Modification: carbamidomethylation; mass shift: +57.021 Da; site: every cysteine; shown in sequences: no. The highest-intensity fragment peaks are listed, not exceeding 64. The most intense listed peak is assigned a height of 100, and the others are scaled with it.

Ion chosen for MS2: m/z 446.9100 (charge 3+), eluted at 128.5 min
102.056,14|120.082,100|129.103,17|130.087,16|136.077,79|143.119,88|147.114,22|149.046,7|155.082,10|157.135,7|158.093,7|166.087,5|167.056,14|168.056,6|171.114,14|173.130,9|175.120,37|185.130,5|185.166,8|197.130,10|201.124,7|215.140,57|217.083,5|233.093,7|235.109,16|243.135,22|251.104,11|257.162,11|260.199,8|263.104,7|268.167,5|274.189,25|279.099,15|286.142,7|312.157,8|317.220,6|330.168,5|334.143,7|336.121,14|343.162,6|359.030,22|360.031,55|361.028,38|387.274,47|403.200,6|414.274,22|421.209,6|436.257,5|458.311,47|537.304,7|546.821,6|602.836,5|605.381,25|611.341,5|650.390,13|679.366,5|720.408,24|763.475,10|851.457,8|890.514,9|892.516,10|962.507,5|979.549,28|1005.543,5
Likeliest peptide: GIYDGIDFALVR 0.99
Theoretical neutral mass: 1337.6980 Da
Error: +7.6 ppm
Source protein: Isocitrate dehydrogenase [NAD] subunit 1, mitochondrial (IDH1, A0A1D8PEM5)
Position in protein: 136-147
Taxon: Candida albicans
Measured neutral mass: 1337.708 Da
Stretches of unproven order: G1-I2, G5-I6
Peak annotations:
175.12	y1
274.19	y2
387.27	y3
458.31	y4
605.38	y5
720.41	y6
890.51	y8
1005.54	y9
171.11	b2
158.09	y1-17
257.16	y2-17
143.12	a2
157.14	internal AL-28
185.13	internal AL
235.11	internal DF-28
251.10	internal YD-28
263.10	internal DF
279.10	internal YD
286.14	internal DGI
334.14	internal DFA
336.12	internal YDG
120.08	imm F
136.08	imm Y

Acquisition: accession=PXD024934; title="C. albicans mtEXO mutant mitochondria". Species sampled: Candida albicans. The sample: material: isolated mitochondria; extract: FASP trypsin digest. The protease used was trypsin. How were the spectra acquired? On LTQ Orbitrap Elite, using HCD.